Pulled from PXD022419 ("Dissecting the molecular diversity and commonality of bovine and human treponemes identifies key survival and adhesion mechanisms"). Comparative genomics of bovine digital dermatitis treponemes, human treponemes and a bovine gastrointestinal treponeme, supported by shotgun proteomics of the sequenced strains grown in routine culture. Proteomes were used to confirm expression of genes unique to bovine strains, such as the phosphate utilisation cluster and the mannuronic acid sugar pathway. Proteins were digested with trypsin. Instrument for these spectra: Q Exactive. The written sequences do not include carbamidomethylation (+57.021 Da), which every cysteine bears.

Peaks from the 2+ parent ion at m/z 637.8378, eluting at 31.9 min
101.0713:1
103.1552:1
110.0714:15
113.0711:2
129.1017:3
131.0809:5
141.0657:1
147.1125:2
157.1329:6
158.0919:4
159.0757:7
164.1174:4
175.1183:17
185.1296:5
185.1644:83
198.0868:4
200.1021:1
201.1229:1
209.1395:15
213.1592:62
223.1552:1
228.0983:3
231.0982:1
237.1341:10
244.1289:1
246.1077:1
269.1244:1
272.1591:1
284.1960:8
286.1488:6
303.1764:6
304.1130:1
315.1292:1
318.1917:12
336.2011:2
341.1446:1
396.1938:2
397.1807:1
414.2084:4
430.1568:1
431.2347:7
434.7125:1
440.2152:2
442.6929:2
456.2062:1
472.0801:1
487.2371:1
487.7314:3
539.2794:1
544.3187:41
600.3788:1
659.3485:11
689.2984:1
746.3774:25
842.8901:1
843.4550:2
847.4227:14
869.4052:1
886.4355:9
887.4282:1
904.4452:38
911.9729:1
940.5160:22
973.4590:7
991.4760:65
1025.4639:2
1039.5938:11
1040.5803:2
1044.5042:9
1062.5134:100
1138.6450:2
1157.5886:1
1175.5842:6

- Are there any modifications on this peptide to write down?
  The answer is no.

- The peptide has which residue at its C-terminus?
  Arginine, i.e. R.

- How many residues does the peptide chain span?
  12 amino acid residues.

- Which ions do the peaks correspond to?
  101.0713 imm. Q; 131.0809 int AS-CO; 141.0657 int AS-H2O; 157.1329 int LA-CO; 158.0919 y1-NH3+; 159.0757 int AS; 175.1183 y1+; 185.1296 int LA; 185.1644 a2+; 213.1592 b2+; 228.0983 int SGT-H2O; 246.1077 int SGT; 272.1591 int LAS; 284.1960 b3+; 286.1488 y2-NH3+; 303.1764 y2+; 304.1130 int TSD; 414.2084 y3-NH3+; 431.2347 y3+; 487.2371 y9-H2O++; 487.7314 y9-NH3++; 544.3187 y4+; 659.3485 y5+; 746.3774 y6+; 847.4227 y7+; 886.4355 y8-H2O+; 904.4452 y8+; 973.4590 y9-H2O+; 991.4760 y9+; 1044.5042 y10-H2O+; 1062.5134 y10+; 1157.5886 y11-H2O+

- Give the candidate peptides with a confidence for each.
  VLASGTSDLQQR
ID confidence: confident, 99%

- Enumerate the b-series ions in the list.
  b2 and b3.

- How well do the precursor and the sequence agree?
  The theoretical m/z is 637.8386, which gives an error of -1.2 ppm.

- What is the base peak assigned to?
  The peak at m/z 1062.5134 belongs to y10+, i.e. the last 10 residues (ASGTSDLQQR), charge 1+.

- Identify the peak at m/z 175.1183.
  It is y1+ at m/z 175.1183: the last residue (R), charge 1+.